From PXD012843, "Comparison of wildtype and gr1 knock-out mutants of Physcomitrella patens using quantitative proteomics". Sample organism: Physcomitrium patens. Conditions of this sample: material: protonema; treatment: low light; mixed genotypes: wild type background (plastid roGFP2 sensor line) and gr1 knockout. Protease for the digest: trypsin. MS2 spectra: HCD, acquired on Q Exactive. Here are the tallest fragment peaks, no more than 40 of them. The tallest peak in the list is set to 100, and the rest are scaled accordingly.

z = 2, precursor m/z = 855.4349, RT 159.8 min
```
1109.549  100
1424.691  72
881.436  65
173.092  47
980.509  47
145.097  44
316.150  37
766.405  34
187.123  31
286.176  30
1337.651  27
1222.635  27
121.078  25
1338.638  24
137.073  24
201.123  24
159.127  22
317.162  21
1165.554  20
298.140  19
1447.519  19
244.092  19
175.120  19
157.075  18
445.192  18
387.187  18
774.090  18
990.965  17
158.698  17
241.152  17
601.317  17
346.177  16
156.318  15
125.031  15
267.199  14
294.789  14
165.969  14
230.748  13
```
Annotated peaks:
mz,ion
175.120,y1 +R
766.405,y6
881.436,y7 +D
980.509,y8 +V
1109.549,y9 +E
1222.635,y10 +I
1337.651,y11 +D
1424.691,y12 +S
173.092,b2 +TA
286.176,b3 +I
601.317,b6 +SDI
145.097,a2
201.123,int(IS)
298.140,int(ISD-H2O)
316.150,int(ISD)
387.187,int(AISD)
445.192,int(SDIE)
Possible peptides:
1. TAISDIEVDYVDITR (prob. 99%)
Elemental formula: C74H120N18O28
Calculated monoisotopic mass: 1708.8519 Da
Bond coverage: 9 of 14
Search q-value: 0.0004
Residues whose order the peaks leave open: T1-A2, Y10-T14